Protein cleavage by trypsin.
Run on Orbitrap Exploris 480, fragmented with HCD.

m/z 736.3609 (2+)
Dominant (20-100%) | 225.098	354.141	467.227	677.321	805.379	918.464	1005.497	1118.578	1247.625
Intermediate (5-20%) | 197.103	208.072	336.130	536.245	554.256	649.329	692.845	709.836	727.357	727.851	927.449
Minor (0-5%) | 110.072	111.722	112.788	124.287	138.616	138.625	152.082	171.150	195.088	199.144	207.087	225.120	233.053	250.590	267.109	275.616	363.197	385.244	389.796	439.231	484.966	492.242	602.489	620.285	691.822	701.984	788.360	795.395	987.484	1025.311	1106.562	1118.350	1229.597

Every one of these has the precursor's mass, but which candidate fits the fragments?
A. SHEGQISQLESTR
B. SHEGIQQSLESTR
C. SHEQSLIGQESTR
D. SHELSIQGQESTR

D, which is SHELSIQGQESTR. The number of matched b and y ions is 7 for A, 7 for B, 9 for C and 14 for D.

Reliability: high, 99%
Ions assigned: 110.072 (immonium H) | 197.103 (a(2)) | 207.087 (b(2)-18) | 225.098 (b(2)) | 267.109 (internal HE) | 336.130 (b(3)-18) | 354.141 (b(3)) | 363.197 (y(3)) | 439.231 (a(4)) | 467.227 (b(4)) | 492.242 (y(4)) | 536.245 (b(5)-18) | 554.256 (b(5)) | 649.329 (b(6)-18) | 677.321 (y(6)) | 692.845 (y(12)(2+)) | 727.357 (p-18(2+)) | 727.851 (p-17(2+)) | 788.360 (y(7)-17) | 795.395 (b(7)) | 805.379 (y(7)) | 918.464 (y(8)) | 987.484 (y(9)-18) | 1005.497 (y(9)) | 1118.578 (y(10)) | 1247.625 (y(11))